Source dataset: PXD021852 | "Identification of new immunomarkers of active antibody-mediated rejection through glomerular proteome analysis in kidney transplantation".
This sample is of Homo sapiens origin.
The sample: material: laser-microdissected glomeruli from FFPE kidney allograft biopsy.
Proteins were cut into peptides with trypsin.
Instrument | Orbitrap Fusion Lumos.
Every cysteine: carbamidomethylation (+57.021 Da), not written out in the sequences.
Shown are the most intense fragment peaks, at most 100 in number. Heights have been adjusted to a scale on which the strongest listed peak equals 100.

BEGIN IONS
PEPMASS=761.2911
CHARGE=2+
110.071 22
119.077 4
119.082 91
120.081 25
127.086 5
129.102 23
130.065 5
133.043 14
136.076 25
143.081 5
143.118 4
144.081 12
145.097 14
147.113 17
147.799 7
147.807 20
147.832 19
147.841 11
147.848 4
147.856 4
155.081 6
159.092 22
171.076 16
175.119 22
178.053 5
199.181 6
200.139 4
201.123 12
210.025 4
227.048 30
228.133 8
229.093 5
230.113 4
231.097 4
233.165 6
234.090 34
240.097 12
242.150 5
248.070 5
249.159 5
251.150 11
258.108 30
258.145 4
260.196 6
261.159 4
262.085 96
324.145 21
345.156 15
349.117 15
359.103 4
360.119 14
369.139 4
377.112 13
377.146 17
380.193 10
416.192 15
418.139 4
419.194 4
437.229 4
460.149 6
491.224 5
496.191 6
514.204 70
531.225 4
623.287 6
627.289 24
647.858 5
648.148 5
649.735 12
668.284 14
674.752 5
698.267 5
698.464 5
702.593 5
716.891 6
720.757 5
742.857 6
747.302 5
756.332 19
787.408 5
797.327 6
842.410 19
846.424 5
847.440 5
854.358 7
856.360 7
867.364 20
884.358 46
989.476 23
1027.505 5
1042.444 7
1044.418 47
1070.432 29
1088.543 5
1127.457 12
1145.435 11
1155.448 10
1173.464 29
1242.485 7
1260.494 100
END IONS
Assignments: 1260.49 y10, 262.09 b2, 514.20 y4, 1044.42 y8, 234.09 a2, 1173.46 y9, 627.29 y5, 159.09 imm W, 110.07 imm H, 867.36 y7-17, 756.33 y6, 377.15 y3, 349.12 b3, 133.04 imm C(cam), 377.11 int(CSE), 1145.44 b9, 380.19 int(ELH), 1155.45 y9-18, 1242.49 y10-18, 460.15 b4-18, 496.19 y4-18, 437.23 int(LHW), 418.14 int(ECQ), 531.23 int(CQEL), 359.10 int(CSE-18)
Best candidate: TCSECQELHWGD (prob. 0.99)
Error: +1.1 ppm | Explained intensity: 42% | Bond coverage: 7 of 11 | Precursor neutral mass: 1520.568 Da | Order not fixed by the main ion series: T1-C2, C5-Q6, W10-D12